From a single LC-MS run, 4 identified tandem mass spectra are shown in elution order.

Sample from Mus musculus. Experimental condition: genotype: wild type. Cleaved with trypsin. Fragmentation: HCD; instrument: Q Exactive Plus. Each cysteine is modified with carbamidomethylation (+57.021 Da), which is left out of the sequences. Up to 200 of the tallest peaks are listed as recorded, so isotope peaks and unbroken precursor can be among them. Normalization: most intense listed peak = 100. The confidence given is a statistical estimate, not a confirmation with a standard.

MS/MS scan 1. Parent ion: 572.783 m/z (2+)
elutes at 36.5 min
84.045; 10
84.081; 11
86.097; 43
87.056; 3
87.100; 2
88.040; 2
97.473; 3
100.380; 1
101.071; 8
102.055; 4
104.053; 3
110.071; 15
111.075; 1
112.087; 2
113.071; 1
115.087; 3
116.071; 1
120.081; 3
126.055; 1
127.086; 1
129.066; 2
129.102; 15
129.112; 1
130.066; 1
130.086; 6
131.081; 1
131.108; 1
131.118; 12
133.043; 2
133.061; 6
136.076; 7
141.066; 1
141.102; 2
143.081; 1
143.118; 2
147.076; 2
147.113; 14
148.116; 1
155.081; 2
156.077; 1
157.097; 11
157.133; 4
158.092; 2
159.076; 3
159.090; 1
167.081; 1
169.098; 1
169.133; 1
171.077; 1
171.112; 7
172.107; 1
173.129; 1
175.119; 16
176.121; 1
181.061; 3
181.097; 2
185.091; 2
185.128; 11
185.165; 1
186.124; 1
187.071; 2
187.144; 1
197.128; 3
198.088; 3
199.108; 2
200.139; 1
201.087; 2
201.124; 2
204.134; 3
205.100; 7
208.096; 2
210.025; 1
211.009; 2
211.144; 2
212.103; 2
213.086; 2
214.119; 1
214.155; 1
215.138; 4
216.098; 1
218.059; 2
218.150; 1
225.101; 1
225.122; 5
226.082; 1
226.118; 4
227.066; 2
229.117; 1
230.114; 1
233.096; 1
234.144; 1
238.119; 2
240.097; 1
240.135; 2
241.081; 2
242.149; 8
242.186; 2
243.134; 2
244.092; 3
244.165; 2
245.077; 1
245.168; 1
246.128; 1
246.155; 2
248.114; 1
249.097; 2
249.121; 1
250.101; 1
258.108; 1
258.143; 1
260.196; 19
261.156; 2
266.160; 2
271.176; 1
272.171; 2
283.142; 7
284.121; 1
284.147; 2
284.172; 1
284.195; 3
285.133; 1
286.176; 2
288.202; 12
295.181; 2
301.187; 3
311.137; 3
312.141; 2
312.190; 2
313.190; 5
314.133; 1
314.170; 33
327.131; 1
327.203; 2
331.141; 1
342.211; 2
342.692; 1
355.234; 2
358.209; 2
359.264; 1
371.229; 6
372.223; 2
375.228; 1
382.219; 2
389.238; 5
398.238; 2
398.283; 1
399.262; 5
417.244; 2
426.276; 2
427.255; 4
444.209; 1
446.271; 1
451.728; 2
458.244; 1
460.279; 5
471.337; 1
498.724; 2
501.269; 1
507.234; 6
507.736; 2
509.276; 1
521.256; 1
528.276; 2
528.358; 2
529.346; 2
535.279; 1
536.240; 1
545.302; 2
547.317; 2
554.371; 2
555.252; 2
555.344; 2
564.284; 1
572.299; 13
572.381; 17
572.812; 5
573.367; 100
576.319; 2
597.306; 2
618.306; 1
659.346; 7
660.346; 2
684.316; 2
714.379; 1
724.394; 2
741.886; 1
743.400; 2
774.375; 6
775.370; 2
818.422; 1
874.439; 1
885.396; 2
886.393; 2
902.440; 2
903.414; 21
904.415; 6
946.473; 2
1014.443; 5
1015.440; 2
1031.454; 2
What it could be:
#1 LQEDNQELR (0.99)
Modifications: none
Observed mass: 1143.551 Da
Interpreted peaks:
  84.045 immonium E-H2O
  86.097 immonium L/I
  87.056 immonium N
  87.100 immonium L/I M+1
  88.040 immonium D
  101.071 immonium Q
  102.055 immonium E
  112.087 immonium R-NH3
  129.112 immonium R
  158.092 y1-NH3
  175.119 y1
  176.121 y1 M+1
  214.155 a2
  225.122 b2-NH3
  242.149 b2
  271.176 y2-NH3
  288.202 y2
  417.244 y3
  507.234 y8-H2O²⁺
  507.736 y8-H2O²⁺ M+1
  528.276 y4-NH3
  545.302 y4
  659.346 y5
  660.346 y5 M+1
  774.375 y6
  885.396 y7-H2O
  886.393 y7-H2O M+1
  903.414 y7
  904.415 y7 M+1
  1014.443 y8-NH3
  1015.440 y8-NH3 M+1

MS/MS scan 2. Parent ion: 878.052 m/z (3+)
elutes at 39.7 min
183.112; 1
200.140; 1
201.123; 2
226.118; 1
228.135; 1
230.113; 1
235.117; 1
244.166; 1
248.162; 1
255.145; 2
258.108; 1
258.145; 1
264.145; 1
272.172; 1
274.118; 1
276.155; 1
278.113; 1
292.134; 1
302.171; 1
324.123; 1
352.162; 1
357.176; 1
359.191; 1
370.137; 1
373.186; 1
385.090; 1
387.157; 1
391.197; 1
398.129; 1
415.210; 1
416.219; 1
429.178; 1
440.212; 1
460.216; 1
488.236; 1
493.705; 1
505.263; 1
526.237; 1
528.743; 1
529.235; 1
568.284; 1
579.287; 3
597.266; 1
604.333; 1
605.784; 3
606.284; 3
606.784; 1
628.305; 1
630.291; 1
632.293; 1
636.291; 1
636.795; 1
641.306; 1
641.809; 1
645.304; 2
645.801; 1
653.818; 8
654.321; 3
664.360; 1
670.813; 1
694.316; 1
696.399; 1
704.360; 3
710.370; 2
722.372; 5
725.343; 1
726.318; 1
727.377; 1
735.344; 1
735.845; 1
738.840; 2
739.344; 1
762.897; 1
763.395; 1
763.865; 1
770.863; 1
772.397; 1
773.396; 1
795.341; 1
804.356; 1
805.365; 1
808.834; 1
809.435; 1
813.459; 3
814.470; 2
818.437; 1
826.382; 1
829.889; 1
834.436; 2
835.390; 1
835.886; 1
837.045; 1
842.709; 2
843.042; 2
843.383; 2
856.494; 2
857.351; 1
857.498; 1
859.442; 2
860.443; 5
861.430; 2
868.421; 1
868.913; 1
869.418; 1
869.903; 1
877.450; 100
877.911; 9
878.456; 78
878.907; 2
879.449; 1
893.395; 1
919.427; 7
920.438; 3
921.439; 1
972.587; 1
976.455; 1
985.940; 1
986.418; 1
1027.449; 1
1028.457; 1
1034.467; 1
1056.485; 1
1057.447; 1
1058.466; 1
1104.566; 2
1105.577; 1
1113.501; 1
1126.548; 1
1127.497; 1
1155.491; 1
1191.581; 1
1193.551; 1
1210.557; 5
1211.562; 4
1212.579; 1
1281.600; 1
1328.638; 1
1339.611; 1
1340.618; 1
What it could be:
#1 [Acetyl]-TVM[Oxidation]SGENADEASTAPGHPQDGSYPR (0.90)
Modifications: acetylation on the N-terminus and oxidation on M3
Observed mass: 2631.134 Da
Interpreted peaks:
  226.118 internal-APG
  255.145 y2-NH3
  272.172 y2
  357.176 internal-STAP
  460.216 y8²⁺
  528.743 y9²⁺
  579.287 y5
  597.266 y11-NH3²⁺
  605.784 y11²⁺
  606.284 y11²⁺ M+1
  606.784 y11²⁺ M+2
  632.293 y12-H2O²⁺
  641.306 y12²⁺
  641.809 y12²⁺ M+1
  694.316 y6
  735.344 y14²⁺
  735.845 y14²⁺ M+1
  770.863 y15²⁺
  804.356 y7-H2O
  805.365 y7-H2O M+1
  826.382 y16-H2O²⁺
  835.390 y16²⁺
  835.886 y16²⁺ M+1
  857.351 b17²⁺
  919.427 y8
  920.438 y8 M+1
  921.439 y8 M+2
  1056.485 y9
  1113.501 y10
  1193.551 y11-NH3
  1210.557 y11
  1211.562 y11 M+1
  1281.600 y12

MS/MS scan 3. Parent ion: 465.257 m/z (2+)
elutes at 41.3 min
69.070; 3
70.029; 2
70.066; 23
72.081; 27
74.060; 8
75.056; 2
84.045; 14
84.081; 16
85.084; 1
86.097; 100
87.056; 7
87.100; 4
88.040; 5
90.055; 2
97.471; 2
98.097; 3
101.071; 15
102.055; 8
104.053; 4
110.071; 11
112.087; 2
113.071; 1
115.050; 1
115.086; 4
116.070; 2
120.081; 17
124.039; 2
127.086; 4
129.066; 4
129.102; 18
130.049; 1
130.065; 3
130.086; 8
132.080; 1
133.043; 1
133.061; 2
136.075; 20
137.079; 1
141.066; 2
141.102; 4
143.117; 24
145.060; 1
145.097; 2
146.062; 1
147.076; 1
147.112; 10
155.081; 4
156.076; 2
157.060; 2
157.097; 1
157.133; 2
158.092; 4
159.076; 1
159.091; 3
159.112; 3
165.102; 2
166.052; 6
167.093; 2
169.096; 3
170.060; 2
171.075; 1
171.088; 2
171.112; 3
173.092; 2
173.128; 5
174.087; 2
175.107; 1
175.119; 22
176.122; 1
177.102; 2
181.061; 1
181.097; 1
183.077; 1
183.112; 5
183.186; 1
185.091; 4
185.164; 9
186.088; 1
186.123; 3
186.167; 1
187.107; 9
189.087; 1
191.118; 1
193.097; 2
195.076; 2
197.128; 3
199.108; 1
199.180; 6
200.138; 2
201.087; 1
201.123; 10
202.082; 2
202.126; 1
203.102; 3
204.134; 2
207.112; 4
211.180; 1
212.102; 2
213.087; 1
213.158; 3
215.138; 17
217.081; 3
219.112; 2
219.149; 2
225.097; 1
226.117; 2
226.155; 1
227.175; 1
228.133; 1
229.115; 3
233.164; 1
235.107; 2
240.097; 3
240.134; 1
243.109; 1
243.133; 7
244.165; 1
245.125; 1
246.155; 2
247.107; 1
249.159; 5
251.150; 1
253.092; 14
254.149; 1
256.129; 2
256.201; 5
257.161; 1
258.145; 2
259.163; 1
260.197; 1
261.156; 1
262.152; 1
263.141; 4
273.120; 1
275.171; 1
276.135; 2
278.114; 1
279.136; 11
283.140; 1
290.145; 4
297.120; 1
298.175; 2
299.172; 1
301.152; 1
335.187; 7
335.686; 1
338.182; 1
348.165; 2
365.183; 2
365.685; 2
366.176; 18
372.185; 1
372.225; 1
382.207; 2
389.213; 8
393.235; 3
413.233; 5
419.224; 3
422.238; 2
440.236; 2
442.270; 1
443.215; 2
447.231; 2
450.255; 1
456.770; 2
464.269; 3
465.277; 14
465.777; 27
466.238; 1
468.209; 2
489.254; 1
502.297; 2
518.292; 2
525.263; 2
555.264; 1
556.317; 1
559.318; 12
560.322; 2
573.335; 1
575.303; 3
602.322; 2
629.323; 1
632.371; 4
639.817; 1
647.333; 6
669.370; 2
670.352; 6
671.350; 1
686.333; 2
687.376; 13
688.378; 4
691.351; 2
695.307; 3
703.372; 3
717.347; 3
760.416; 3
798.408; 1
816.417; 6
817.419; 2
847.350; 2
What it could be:
#1 IEQGIVDR (0.99)
Modifications: none
Observed mass: 928.499 Da
Interpreted peaks:
  72.081 immonium V
  84.045 immonium E-H2O
  86.097 immonium L/I
  87.100 immonium L/I M+1
  88.040 immonium D
  101.071 immonium Q
  102.055 immonium E
  112.087 immonium R-NH3
  158.092 y1-NH3
  175.119 y1
  176.122 y1 M+1
  215.138 a2
  243.133 b2
  273.120 y2-NH3
  290.145 y2
  299.172 internal-QGI
  335.187 y6-H2O²⁺
  335.686 y6-H2O²⁺ M+1
  372.185 y3-NH3
  389.213 y3
  502.297 y4
  559.318 y5
  560.322 y5 M+1
  669.370 y6-H2O
  670.352 y6-NH3
  671.350 y6-NH3 M+1
  687.376 y6
  688.378 y6 M+1
  798.408 y7-H2O
  816.417 y7
  817.419 y7 M+1

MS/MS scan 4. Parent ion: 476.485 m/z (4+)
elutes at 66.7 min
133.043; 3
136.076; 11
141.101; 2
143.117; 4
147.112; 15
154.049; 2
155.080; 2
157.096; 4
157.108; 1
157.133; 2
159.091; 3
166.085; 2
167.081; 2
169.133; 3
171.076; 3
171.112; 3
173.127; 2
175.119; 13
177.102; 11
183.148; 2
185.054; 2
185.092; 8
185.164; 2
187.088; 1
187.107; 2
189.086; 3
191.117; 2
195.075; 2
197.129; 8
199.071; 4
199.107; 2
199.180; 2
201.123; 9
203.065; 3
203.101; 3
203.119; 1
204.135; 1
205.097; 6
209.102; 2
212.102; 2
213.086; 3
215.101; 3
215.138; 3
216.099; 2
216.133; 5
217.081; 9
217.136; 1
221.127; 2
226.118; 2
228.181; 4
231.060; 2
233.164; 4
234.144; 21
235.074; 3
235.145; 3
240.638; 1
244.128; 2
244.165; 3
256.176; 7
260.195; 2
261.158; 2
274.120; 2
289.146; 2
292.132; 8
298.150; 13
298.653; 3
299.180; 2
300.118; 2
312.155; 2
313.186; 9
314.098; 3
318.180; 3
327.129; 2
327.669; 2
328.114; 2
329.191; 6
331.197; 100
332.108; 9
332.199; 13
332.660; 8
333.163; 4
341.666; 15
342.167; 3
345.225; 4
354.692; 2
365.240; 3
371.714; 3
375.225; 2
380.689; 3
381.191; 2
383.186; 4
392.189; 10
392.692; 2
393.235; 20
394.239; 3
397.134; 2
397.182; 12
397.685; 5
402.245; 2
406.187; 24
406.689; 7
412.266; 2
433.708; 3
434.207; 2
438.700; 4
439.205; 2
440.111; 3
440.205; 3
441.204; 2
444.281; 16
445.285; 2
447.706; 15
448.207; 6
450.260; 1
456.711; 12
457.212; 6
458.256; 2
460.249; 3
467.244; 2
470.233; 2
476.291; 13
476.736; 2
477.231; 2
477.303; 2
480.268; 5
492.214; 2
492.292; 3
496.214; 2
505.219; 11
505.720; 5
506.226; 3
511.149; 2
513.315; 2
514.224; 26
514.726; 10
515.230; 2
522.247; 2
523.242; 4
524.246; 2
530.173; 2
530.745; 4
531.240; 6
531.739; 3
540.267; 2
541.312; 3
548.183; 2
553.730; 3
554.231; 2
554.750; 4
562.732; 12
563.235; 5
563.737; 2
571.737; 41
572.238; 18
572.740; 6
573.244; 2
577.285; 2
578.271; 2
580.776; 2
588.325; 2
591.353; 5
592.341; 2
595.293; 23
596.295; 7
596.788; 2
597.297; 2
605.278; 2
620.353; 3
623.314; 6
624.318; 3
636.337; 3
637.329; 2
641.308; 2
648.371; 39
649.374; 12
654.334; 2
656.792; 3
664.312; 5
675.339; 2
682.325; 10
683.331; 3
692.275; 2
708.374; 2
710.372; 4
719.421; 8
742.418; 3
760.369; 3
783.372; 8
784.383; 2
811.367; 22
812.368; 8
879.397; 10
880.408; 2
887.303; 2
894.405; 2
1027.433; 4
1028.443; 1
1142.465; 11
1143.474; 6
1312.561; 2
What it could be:
#1 RVHSDSETDDIGFIPSK (0.99)
Modifications: none
Observed mass: 1901.911 Da
Interpreted peaks:
  143.117 internal-IG-CO
  147.112 y1
  157.096 y3-H2O²⁺
  167.081 internal-PS-H2O
  171.112 internal-IG
  177.102 internal-GF-CO
  185.054 internal-SD-H2O
  185.092 internal-PS
  189.086 internal-SE-CO
  199.071 internal-SE-H2O
  203.065 internal-SD
  205.097 internal-GF
  216.133 y2-H2O
  217.081 internal-SE
  217.136 y2-H2O M+1
  228.181 a2
  231.060 internal-DD
  233.164 internal-FI-CO
  234.144 y2
  235.145 y2 M+1
  240.638 b4²⁺
  256.176 b2
  261.158 internal-FI
  289.146 b5-H2O²⁺
  298.150 b5²⁺
  298.653 b5²⁺ M+1
  313.186 y3-H2O
  314.098 internal-DSE-H2O
  318.180 internal-IGF
  331.197 y3
  332.108 internal-DSE
  332.199 y3 M+1
  332.660 b6-H2O²⁺
  333.163 b6-H2O²⁺ M+1
  341.666 b6²⁺
  342.167 b6²⁺ M+1
  365.240 a3
  375.225 b3-H2O
  393.235 b3
  394.239 b3 M+1
  397.182 b7-H2O²⁺
  397.685 b7-H2O²⁺ M+1
  406.187 b7²⁺
  406.689 b7²⁺ M+1
  444.281 y4
  445.285 y4 M+1
  447.706 b8-H2O²⁺
  448.207 b8-H2O²⁺ M+1
  456.711 b8²⁺
  457.212 b8²⁺ M+1
  480.268 b4
  505.219 b9-H2O²⁺
  505.720 b9-H2O²⁺ M+1
  506.226 b9-H2O²⁺ M+2
  514.224 b9²⁺
  514.726 b9²⁺ M+1
  515.230 b9²⁺ M+2
  562.732 b10-H2O²⁺
  563.235 b10-H2O²⁺ M+1
  563.737 b10-H2O²⁺ M+2
  571.737 b10²⁺
  572.238 b10²⁺ M+1
  572.740 b10²⁺ M+2
  573.244 b10²⁺ M+3
  577.285 b5-H2O
  578.271 b5-NH3
  591.353 y5
  595.293 b5
  596.295 b5 M+1
  597.297 b5 M+2
  648.371 y6
  649.374 y6 M+1
  654.334 a6
  656.792 b12²⁺
  664.312 b6-H2O
  682.325 b6
  683.331 b6 M+1
  783.372 a7
  784.383 a7 M+1
  811.367 b7
  812.368 b7 M+1
  894.405 b8-H2O
  1027.433 b9
  1028.443 b9 M+1
  1142.465 b10
  1143.474 b10 M+1